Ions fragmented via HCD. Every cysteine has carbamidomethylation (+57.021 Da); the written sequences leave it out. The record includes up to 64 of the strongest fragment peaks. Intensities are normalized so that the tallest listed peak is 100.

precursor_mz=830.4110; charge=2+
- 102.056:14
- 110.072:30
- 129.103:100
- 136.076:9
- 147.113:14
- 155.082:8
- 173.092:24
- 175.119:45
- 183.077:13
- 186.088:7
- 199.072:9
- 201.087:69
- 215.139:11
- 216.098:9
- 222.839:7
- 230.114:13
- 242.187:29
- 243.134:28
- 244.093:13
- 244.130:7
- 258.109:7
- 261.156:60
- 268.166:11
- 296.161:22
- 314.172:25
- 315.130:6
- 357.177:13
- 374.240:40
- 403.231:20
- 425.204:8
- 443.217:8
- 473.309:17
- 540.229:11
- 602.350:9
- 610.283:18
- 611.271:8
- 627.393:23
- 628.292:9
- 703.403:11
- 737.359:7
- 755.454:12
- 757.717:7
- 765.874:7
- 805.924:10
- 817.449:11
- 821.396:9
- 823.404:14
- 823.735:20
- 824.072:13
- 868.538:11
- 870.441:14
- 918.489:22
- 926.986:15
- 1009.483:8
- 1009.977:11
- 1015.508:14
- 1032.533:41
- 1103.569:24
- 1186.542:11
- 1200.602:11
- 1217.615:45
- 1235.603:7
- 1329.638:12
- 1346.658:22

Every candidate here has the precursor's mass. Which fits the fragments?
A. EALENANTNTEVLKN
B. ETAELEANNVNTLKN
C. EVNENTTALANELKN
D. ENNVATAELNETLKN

EALENANTNTEVLKN, listed as A.

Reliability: 99%
Peak assignments:
201.087  b2
261.156  y2
1217.615  y11
1032.533  y9
374.240  y3
242.187  int(LK)
243.134  int(LE)
314.172  b3
173.092  a2
1103.569  y10
918.489  y8
296.161  b3-H2O
1346.658  y12
610.283  b6-H2O
473.309  y4
102.056  a1
1015.508  y9-NH3
244.093  int(EN)
357.177  int(LEN)
183.077  b2-H2O
1329.638  y12-NH3
817.449  y7
703.403  y6
215.139  int(LE-CO)
540.229  b5-NH3
602.350  y5
216.098  int(NT)
628.292  b6
611.271  b6-NH3
425.204  b4-H2O
443.217  b4
186.088  int(NA)
244.130  y2-NH3
315.130  int(ENA)